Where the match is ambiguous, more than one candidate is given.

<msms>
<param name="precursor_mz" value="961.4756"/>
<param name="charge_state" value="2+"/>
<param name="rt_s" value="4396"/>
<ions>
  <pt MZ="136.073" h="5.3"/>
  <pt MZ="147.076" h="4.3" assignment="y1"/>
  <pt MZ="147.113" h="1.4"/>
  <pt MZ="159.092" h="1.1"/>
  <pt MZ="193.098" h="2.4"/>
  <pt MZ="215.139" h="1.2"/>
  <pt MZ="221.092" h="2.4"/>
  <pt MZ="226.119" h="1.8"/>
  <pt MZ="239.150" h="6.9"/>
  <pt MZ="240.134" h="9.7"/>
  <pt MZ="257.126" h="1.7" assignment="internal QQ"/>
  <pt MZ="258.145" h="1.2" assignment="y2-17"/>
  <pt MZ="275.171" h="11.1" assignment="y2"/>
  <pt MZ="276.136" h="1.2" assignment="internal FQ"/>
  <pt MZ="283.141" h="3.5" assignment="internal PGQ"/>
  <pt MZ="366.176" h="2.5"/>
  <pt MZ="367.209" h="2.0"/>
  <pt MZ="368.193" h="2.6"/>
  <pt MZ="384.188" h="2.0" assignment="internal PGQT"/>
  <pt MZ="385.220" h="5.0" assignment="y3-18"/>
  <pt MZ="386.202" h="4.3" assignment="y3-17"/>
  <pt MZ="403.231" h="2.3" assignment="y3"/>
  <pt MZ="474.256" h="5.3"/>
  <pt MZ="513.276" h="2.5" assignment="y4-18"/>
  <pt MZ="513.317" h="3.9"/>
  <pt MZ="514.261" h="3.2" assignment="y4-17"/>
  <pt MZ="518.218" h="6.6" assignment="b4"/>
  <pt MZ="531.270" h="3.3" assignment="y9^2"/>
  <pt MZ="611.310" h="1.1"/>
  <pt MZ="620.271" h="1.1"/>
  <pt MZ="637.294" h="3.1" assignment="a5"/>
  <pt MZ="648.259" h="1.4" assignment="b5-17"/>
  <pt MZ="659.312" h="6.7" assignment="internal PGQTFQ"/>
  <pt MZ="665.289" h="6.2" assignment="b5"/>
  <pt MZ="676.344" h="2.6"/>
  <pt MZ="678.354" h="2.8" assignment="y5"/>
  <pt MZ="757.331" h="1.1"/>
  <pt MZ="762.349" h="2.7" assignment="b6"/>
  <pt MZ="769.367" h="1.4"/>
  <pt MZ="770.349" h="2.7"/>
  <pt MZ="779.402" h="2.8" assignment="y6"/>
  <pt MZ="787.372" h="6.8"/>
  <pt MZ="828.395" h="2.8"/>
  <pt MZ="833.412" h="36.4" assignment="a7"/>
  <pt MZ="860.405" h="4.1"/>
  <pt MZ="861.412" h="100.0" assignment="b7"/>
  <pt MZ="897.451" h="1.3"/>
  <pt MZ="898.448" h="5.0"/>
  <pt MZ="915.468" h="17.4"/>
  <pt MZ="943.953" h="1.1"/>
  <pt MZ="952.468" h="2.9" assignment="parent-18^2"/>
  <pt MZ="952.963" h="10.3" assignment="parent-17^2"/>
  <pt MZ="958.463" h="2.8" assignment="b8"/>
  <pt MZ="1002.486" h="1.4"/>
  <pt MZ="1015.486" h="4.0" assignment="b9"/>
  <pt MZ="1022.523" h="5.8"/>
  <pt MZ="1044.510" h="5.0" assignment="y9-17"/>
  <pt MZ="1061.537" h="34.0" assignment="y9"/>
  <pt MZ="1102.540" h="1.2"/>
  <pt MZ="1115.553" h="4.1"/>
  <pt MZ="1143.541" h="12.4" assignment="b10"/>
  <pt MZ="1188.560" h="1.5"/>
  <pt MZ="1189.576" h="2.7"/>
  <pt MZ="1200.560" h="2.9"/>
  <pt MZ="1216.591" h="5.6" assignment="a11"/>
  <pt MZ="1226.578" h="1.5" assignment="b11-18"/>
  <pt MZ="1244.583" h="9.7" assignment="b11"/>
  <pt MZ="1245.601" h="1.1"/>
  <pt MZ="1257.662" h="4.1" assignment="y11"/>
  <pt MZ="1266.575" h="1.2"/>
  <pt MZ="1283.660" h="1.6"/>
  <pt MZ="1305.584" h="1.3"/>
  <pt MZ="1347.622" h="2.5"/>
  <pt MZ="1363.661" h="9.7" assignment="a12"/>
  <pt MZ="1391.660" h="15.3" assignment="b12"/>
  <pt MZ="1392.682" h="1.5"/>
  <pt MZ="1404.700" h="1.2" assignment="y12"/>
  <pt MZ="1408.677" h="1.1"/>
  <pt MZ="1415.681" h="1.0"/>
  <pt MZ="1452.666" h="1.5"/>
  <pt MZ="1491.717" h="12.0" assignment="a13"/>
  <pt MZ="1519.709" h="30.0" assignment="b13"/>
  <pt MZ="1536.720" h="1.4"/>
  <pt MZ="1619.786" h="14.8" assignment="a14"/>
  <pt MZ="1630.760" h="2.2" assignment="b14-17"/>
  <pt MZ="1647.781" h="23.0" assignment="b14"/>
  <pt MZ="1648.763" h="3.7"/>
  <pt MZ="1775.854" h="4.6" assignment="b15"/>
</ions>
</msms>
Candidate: C(+39.99)AFRFPVPGQTFQQKQ
P(correct): 0.70
Other contenders: something else 0.30
Observed mass: 1920.937 Da

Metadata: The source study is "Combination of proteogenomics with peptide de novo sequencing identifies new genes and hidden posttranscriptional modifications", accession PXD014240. The sample analysed here came from Sordaria macrospora. Experimental condition: strain: R19027 (wild type); genotype: wild type; genome: PRJNA391581; material: mycelium; time: 7 days; medium: BMM liquid medium; method: trypsin digestion, pH 8. The enzyme used for digestion was trypsin.